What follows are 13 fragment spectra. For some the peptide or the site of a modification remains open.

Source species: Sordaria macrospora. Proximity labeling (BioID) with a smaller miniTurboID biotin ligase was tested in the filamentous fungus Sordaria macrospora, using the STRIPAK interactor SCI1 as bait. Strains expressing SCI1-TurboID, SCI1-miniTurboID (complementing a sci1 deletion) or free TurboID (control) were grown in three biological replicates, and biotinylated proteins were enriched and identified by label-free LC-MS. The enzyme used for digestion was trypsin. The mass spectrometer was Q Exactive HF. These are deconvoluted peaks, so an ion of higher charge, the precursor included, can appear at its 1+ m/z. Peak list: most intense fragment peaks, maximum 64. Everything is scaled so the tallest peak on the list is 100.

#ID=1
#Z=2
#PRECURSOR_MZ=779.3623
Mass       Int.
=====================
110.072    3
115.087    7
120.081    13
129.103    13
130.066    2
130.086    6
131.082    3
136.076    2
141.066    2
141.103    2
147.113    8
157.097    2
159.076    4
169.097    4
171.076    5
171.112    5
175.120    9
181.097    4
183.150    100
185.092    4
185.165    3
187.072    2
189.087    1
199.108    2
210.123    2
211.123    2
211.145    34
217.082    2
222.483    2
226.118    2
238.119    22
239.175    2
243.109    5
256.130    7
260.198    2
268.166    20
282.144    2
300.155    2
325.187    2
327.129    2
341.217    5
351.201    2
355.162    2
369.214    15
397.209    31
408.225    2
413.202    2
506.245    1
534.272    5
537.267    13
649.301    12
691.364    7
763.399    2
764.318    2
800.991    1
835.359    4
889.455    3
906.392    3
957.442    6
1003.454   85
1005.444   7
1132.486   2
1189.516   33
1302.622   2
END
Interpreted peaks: 175.12 = y1; 534.27 = y4; 649.30 = y5; 764.32 = y6; 835.36 = y7; 906.39 = y8; 1003.45 = y9; 1132.49 = y10; 1189.52 = y11; 1302.62 = y12; 159.08 = b2; 256.13 = b3; 369.21 = b4; 141.07 = b2-H2O; 238.12 = b3-H2O; 351.20 = b4-H2O; 408.23 = b5-H2O; 537.27 = b6-H2O; 131.08 = a2; 341.22 = a4; 141.10 = int(PA-CO); 169.10 = int(PA); 171.11 = int(IG); 181.10 = int(TP-H2O); 183.15 = int(PI-CO); 187.07 = int(GE); 199.11 = int(TP); 211.15 = int(PI); 268.17 = int(PIG); 282.14 = int(IGE-H2O); 300.16 = int(IGE); 355.16 = int(GEPA); 397.21 = int(PIGE)
Top hit: GTPIGEPAADDS[+27.9949]LMR, probability 0.85; else another sequence or form, probability 0.15
Intensity explained: 79%
Order not fixed by the main ion series: G1-T2, S12-M14

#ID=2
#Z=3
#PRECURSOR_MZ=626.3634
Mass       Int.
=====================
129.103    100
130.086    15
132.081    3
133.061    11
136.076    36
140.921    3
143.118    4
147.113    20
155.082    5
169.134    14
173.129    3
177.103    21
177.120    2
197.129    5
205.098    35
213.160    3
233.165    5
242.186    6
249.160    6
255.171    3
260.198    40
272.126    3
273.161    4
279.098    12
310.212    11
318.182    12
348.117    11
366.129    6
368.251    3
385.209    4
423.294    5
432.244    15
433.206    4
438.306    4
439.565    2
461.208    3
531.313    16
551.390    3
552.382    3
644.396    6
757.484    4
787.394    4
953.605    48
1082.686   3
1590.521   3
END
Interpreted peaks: 147.11 = y1; 260.20 = y2; 432.24 = y4; 531.31 = y5; 644.40 = y6; 757.48 = y7; 953.61 = y9; 205.10 = b2; 318.18 = b3; 129.10 = y1-H2O; 130.09 = y1-NH3; 242.19 = y2-H2O; 177.10 = a2; 169.13 = int(PV-CO); 197.13 = int(PV); 213.16 = int(VL); 272.13 = int(VGD); 279.10 = int(YD); 310.21 = int(PVL); 348.12 = int(YDS-H2O); 366.13 = int(YDS); 385.21 = int(LVGD); 438.31 = int(IKPV); 136.08 = imm Y
Top hit: FGLYDSIKPVLLVGDLK, probability 0.99
Intensity explained: 84%
Protein's organism: Sordaria macrospora
Specificity: one end was not made by the enzyme
Order not fixed by the main ion series: F1-G2, Y4-K8, P9-V10, G14-D15

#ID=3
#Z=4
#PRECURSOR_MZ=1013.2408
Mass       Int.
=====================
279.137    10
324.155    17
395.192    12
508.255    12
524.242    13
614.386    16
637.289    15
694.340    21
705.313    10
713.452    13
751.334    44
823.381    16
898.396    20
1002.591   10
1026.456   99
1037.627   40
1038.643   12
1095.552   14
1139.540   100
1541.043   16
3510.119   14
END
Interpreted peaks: 614.39 = y5; 713.45 = y6; 1037.63 = y9; 508.26 = b4; 637.29 = b5; 751.33 = b6; 898.40 = b7; 1026.46 = b8; 1139.54 = b9; 823.38 = b14-NH3++; 324.16 = int(PPE); 395.19 = int(PPEA)
Top hit: [+27.9949]-TLQHENFQLPPEAEGLESTTTTSGDDDAPQVVIEKPK, probability 0.40; else another sequence or form, probability 0.60

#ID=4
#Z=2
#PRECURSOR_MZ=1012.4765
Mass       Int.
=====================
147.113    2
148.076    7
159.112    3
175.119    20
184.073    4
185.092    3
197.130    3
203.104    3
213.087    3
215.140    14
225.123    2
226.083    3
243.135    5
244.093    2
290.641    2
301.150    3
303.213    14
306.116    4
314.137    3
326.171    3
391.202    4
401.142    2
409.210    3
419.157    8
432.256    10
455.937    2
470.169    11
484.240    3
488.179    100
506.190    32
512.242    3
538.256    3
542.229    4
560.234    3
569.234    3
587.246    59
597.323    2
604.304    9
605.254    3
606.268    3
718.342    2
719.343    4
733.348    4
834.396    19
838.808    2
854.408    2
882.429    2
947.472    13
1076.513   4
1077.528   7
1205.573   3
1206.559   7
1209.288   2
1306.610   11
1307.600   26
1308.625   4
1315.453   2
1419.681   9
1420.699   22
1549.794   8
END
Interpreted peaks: 175.12 = y1; 303.21 = y2; 432.26 = y3; 604.30 = y5; 733.35 = y6; 834.40 = y7; 947.47 = y8; 1076.51 = y9; 1205.57 = y10; 1306.61 = y11; 1419.68 = y12; 419.16 = b3; 506.19 = b4; 605.25 = b5; 718.34 = b6; 401.14 = b3-H2O; 488.18 = b4-H2O; 587.25 = b5-H2O; 148.08 = a1; 197.13 = int(IT-H2O); 215.14 = int(IT); 225.12 = int(EI-H2O); 226.08 = int(EN-H2O); 243.14 = int(EI); 244.09 = int(EN); 301.15 = int(NSV)
Top hit: [+27.9949]-FENSVITEEITEGDEKR, probability 0.90
Intensity explained: 69%
Protein's organism: Sordaria macrospora
Order not fixed by the main ion series: F1-N3, G13-D14

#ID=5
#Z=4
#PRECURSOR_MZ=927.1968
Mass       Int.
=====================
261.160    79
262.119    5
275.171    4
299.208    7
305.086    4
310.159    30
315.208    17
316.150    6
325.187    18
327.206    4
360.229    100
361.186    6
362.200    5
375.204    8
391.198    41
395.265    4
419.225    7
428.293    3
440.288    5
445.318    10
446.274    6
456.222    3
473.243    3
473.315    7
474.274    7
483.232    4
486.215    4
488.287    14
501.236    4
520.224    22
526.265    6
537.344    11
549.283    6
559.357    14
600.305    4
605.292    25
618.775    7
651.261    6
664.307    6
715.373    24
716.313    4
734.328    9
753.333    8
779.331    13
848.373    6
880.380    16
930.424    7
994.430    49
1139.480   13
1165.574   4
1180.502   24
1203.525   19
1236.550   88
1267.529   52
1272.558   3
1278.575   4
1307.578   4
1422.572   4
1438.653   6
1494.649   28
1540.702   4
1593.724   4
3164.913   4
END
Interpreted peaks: 275.17 = y3; 362.20 = y4; 419.23 = y5; 605.29 = y7; 734.33 = y8; 848.37 = y9; 1139.48 = y12; 1236.55 = y13; 618.78 = y13++; 1307.58 = y14; 360.23 = b3; 473.32 = b4; 716.31 = y8-H2O; 445.32 = a4; 316.15 = int(SLD); 526.27 = int(PTQAQ)
Top hit: VIFLPATNHTMPTQAQFNASLDAPGSFNEGEGSGAK at M+1, probability 0.65; else VIFLPATNHTMPTQAQFN[+0.9840]ASLDAPGSFNEGEGSGAK, probability 0.10; else VIFLPATN[+0.9840]HTMPTQAQFNASLDAPGSFNEGEGSGAK, probability 0.10; else another sequence or form, probability 0.15
The 1 Da shift has two readings: isotope or deamidation.
Protein's organism: Sordaria macrospora

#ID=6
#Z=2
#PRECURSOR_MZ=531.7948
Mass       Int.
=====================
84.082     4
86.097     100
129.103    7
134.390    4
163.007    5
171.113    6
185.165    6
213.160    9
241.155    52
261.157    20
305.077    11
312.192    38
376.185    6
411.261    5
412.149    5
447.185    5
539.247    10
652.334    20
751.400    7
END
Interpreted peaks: 261.16 = y3; 376.19 = y4; 539.25 = y5; 652.33 = y6; 751.40 = y7; 241.16 = b2; 312.19 = b3; 411.26 = b4; 129.10 = y1-H2O; 213.16 = a2; 171.11 = int(AV); 84.08 = imm K-NH3; 86.10 = imm L/I
Top hit: [+27.9949]-VLAVLYDGGK, probability 0.90
Intensity explained: 89%
Protein's organism: Sordaria macrospora
Order not fixed by the main ion series: V1-L2, G8-K10

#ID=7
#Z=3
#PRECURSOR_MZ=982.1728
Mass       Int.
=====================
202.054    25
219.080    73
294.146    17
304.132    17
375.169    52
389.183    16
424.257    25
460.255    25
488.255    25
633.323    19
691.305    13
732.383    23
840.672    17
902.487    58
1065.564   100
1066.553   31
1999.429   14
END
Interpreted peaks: 633.32 = y5; 732.38 = y6; 902.49 = y8; 1065.56 = y9; 219.08 = b2; 375.17 = b4; 488.26 = b5; 424.26 = b5-CH4SO; 304.13 = int(M[+15.9949]VG)
Top hit: AM[+15.9949]VGLPTPAGHQAELNYIYGLVEELSR, probability 0.90
Intensity explained: 71%
Protein's organism: Sordaria macrospora
Specificity: one end was not made by the enzyme
Order not fixed by the main ion series: A1-M2, V3-G4, P6-I18, G20-L21, E23-R27

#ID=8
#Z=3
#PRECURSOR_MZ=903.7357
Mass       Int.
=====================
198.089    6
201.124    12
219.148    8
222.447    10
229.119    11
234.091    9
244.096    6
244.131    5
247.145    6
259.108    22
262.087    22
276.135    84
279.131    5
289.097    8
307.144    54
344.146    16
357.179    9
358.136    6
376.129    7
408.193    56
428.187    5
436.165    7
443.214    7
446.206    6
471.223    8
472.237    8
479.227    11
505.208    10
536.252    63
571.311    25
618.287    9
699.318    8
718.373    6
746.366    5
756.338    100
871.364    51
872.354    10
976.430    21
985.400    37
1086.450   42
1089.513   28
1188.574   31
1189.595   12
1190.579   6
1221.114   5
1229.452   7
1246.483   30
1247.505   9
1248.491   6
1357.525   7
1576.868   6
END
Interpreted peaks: 307.14 = y2; 408.19 = y3; 479.23 = y4; 536.25 = y5; 699.32 = y6; 756.34 = y7; 871.36 = y8; 985.40 = y9; 1086.45 = y10; 1246.48 = y11; 229.12 = b2; 357.18 = b3; 471.22 = b4; 618.29 = b5; 976.43 = b8; 1089.51 = b9; 1188.57 = b10; 1229.45 = y11-NH3; 1357.53 = y12-NH3; 201.12 = a2; 219.15 = int(VF-CO); 234.09 = int(C[+57.0215]T-CO); 244.13 = int(KD); 247.15 = int(VF); 262.09 = int(C[+57.0215]T); 276.14 = int(FQ); 289.10 = int(QC[+57.0215]); 344.15 = int(DDL); 358.14 = int(DQN); 376.13 = int(C[+57.0215]TN); 436.17 = int(FQC[+57.0215]); 443.21 = int(DDLV); 472.24 = int(KDDL); 505.21 = int(DQNF)
Top hit: IDQNFKDDLVFQC[+57.0215]TNN[+0.9840]GYGATC[+57.0215]K, probability 0.99
Intensity explained: 84%
Protein's organism: Sordaria macrospora
Order not fixed by the main ion series: I1-D2, K6-D8, F11-Q12, C22-K23

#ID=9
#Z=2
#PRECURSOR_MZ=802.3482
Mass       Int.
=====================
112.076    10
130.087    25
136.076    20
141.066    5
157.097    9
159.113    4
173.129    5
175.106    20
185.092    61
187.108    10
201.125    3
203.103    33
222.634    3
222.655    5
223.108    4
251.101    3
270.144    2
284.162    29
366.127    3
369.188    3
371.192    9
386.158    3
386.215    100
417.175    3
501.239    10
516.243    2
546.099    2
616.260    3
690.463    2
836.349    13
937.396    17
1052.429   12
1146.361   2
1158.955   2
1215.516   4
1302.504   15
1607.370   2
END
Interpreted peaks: 386.22 = y3; 501.24 = y4; 616.26 = y5; 836.35 = y7; 937.40 = y8; 1052.43 = y9; 1302.50 = y11; 203.10 = b2; 369.19 = y3-NH3; 185.09 = b2-H2O; 284.16 = b3-H2O; 371.19 = b4-H2O; 175.11 = a2; 159.11 = int(VS-CO); 187.11 = int(VS); 223.11 = int(SY-CO); 251.10 = int(SY); 366.13 = int(SYD); 136.08 = imm Y
Top hit: TTVSYDTGYDDPNR, probability 0.99
Intensity explained: 80%
Protein's organism: Sordaria macrospora
Specificity: one end was not made by the enzyme
Order not fixed by the main ion series: S4-Y5, G8-Y9, P12-R14

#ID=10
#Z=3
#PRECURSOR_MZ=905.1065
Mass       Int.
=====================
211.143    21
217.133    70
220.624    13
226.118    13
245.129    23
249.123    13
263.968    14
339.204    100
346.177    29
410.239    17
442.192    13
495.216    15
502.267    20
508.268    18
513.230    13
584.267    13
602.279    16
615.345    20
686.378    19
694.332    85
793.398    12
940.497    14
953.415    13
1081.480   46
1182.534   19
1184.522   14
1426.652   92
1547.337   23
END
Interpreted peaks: 508.27 = y3; 694.33 = y5; 793.40 = y6; 953.42 = y7; 1081.48 = y9; 1182.53 = y10; 1426.65 = y12; 602.28 = b7; 226.12 = b3-H2O; 442.19 = b5-H2O; 513.23 = b6-H2O; 584.27 = b7-H2O; 211.14 = int(PL); 217.13 = int(PF-CO); 245.13 = int(PF); 249.12 = int(FT); 339.20 = int(PLQ); 346.18 = int(PFT); 410.24 = int(APLQ); 502.27 = int(PLQY); 615.35 = int(PLQYL)
Top hit: ATASEAAPLQYLAPFTGAC[+57.0215]VGEWFR, probability 0.90
Intensity explained: 86%
Protein's organism: Sordaria macrospora
Specificity: one end was not made by the enzyme
Order not fixed by the main ion series: A1-A7, P8-A13, P14-F15, G17-A18, G21-E22, W23-R25

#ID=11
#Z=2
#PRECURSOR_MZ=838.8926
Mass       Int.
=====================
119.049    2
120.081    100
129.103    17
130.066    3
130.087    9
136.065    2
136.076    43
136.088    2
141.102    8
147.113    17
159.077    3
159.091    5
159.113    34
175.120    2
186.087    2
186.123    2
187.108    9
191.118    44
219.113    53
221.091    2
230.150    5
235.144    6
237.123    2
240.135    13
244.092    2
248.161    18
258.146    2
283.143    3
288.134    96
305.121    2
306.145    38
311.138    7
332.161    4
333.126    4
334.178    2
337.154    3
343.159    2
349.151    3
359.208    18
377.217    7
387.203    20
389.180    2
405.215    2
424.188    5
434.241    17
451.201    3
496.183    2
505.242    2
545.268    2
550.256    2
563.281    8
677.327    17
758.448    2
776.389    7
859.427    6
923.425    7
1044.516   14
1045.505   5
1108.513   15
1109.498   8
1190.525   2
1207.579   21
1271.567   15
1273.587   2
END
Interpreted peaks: 147.11 = y1; 248.16 = y2; 434.24 = y3; 563.28 = y4; 677.33 = y5; 776.39 = y6; 923.43 = y7; 1108.51 = y9; 1271.57 = y10; 219.11 = b2; 306.15 = b3; 405.22 = b4; 129.10 = y1-H2O; 130.09 = y1-NH3; 230.15 = y2-H2O; 545.27 = y4-H2O; 859.43 = y7-CH4SO; 1044.52 = y9-CH4SO; 1207.58 = y10-CH4SO; 288.13 = b3-H2O; 387.20 = b4-H2O; 191.12 = a2; 377.22 = a4; 159.08 = int(AS); 159.11 = int(SV-CO); 186.09 = int(GQ); 187.11 = int(SV); 221.09 = int(YG); 240.14 = int(ASV-H2O); 244.09 = int(NE); 258.15 = int(ASV); 333.13 = int(GQM[+15.9949]); 343.16 = int(VNE); 349.15 = int(YGQ); 496.18 = int(YGQM[+15.9949]); 120.08 = imm F; 136.08 = imm Y; 159.09 = imm W
Top hit: FASVYGQM[+15.9949]VNEWTK at M+1, probability 0.99
Intensity explained: 88%
Protein's organism: Sordaria macrospora
Order not fixed by the main ion series: F1-A2, G6-Q7

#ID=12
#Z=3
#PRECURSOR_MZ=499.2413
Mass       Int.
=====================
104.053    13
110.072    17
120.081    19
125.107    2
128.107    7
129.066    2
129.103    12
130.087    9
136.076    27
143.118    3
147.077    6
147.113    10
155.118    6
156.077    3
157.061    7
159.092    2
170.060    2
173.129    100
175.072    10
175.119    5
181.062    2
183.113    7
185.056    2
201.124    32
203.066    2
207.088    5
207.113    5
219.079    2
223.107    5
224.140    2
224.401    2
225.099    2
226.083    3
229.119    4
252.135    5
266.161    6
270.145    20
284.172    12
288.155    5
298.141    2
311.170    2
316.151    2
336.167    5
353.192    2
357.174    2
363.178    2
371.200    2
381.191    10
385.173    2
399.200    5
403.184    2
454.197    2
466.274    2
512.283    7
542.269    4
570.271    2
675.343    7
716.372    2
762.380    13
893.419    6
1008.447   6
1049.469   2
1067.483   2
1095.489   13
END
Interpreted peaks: 147.11 = y1; 284.17 = y2; 399.20 = y3; 512.28 = y4; 675.34 = y5; 762.38 = y6; 893.42 = y7; 1008.45 = y8; 1095.49 = y9; 201.12 = b2; 288.16 = b3; 129.10 = y1-H2O; 130.09 = y1-NH3; 266.16 = y2-H2O; 381.19 = y3-H2O; 183.11 = b2-H2O; 270.15 = b3-H2O; 173.13 = a2; 147.08 = int(SS-CO); 157.06 = int(SS-H2O); 175.07 = int(SS); 185.06 = int(SD-H2O); 203.07 = int(SD); 219.08 = int(MS); 229.12 = int(LS[+27.9949]); 298.14 = int(ISD-H2O); 316.15 = int(ISD); 403.18 = int(SISD); 104.05 = imm M; 110.07 = imm H; 136.08 = imm Y
Top hit: ISSISDMSYLS[+27.9949]HK, probability 0.90
Intensity explained: 78%
Protein's organism: Sordaria macrospora
Order not fixed by the main ion series: I1-S2

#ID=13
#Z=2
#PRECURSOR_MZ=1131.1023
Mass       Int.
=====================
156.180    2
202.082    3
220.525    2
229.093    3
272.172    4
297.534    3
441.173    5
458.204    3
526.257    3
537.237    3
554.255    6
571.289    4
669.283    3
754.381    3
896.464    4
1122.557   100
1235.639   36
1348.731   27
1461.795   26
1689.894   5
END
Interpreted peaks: 272.17 = y2; 896.46 = y8; 1122.56 = y10; 1235.64 = y11; 1348.73 = y12; 1461.80 = y13; 1689.89 = y15; 458.20 = b5; 571.29 = b6; 441.17 = b5-NH3; 554.26 = b6-NH3; 669.28 = b7-NH3; 202.08 = int(SN); 229.09 = int(NN)
Top hit: AASNNIDILLLPEAYLGGYPR at M+1, probability 0.90
Intensity explained: 93%
Protein's organism: Sordaria macrospora
Order not fixed by the main ion series: A1-N5, D7-I8, P12-E13, A14-Y19, P20-R21